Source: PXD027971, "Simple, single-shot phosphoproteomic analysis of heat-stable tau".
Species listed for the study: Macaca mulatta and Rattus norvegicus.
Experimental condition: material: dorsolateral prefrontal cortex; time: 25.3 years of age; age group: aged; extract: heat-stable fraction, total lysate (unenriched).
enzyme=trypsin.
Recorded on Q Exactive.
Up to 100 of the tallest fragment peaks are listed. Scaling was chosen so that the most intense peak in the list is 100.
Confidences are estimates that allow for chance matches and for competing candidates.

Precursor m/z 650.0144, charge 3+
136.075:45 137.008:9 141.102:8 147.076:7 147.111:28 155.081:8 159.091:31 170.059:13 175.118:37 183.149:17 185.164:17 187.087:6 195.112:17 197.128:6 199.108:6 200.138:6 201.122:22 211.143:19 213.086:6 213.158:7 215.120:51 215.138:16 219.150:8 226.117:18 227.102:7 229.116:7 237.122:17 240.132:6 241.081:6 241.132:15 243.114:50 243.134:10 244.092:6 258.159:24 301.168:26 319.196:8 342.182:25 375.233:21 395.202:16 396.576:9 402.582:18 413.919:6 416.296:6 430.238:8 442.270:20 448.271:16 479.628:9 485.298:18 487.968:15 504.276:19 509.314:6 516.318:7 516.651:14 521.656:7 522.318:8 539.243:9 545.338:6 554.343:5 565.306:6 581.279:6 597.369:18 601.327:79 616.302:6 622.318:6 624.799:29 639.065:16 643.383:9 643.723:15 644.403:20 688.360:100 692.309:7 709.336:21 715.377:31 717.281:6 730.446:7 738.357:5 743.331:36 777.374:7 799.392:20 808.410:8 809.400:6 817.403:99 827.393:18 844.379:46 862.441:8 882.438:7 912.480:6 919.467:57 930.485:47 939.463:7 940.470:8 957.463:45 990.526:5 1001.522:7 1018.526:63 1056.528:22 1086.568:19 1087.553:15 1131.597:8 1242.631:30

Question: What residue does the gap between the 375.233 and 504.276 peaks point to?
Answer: The gap amounts to 129.043; the matching residue is glutamate (E) at residue mass 129.043.

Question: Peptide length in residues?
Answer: The peptide is 17 residues long.

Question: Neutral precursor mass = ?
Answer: 1947.021 Da, calculated as (m/z − 1.00728) × 3.

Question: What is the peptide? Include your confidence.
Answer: KMIDQVFGVLESPELSR
Assignment confidence: 0.99

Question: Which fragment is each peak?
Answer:
  175.118 y1
  243.114 b2-17
  301.168 y5^2+
  375.233 y3
  504.276 y4
  601.327 y5
  622.318 b11-17^2+
  688.360 y6
  715.377 b6
  799.392 y7-18
  817.403 y7
  862.441 b7
  912.480 y8-18
  919.467 b8
  930.485 y8
  1018.526 b9
  1086.568 y10

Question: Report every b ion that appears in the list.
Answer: b6, b7, b8 and b9.

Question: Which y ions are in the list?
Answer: y1, y3, y4, y5, y6, y7, y8 and y10.